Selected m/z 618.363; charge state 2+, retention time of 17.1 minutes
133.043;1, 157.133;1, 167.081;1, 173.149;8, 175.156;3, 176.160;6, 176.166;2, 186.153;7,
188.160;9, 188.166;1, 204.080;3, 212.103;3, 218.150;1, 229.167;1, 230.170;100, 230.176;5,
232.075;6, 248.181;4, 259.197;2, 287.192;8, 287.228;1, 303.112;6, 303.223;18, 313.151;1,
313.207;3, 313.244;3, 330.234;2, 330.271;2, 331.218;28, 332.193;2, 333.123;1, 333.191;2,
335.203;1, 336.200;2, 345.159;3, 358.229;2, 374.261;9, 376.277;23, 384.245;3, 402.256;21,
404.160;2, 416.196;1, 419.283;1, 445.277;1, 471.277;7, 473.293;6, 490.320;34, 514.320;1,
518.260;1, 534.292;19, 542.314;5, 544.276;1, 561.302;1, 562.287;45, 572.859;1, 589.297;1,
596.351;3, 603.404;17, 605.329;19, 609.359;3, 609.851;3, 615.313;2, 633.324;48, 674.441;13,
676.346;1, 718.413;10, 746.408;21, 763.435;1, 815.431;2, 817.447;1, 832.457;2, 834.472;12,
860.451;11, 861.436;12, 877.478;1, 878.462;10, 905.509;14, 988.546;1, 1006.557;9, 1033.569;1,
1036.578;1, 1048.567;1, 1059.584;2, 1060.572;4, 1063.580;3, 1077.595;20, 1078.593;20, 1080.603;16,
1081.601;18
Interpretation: [+229.1629]-TAC[+57.0215]AINK[+229.1629]
Assignment confidence: secure
Formula: C47[13C]8H96N12[15N]2O15S | Calculated monoisotopic mass: 1234.7109 Da | Matched intensity: 68% | Cleavages seen: 6 of 6 | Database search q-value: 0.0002 | Observed mass: 1234.711 Da | Order taken from the database: none
Fragment assignments: {"133.043": "immonium C(cam)", "204.080": "AC[+57.0215]-CO internal", "230.170": "cleaved tag", "232.075": "AC[+57.0215] internal", "303.112": "AC[+57.0215]A internal", "303.223": "a(1)", "331.218": "b(1)", "345.159": "C[+57.0215]AI internal", "374.261": "a(2)", "376.277": "y(1)", "384.245": "b(2)-H2O", "402.256": "b(2)", "416.196": "AC[+57.0215]AI internal", "473.293": "y(2)-NH3", "490.320": "y(2)", "534.292": "a(3)", "544.276": "b(3)-H2O", "562.287": "b(3)", "603.404": "y(3)", "605.329": "a(4)", "609.359": "prec-H2O^2", "609.851": "prec-NH3^2", "615.313": "b(4)-H2O", "633.324": "b(4)", "674.441": "y(4)", "718.413": "a(5)", "746.408": "b(5)", "817.447": "y(5)-NH3", "832.457": "a(6)", "834.472": "y(5)", "860.451": "b(6)", "905.509": "y(6)"}

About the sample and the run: Organism of origin: Rattus norvegicus. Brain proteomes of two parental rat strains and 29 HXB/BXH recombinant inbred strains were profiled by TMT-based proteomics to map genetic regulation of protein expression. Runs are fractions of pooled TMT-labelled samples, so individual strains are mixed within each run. Proteolysis: trypsin. Instrument = Orbitrap Fusion; fragmentation = HCD.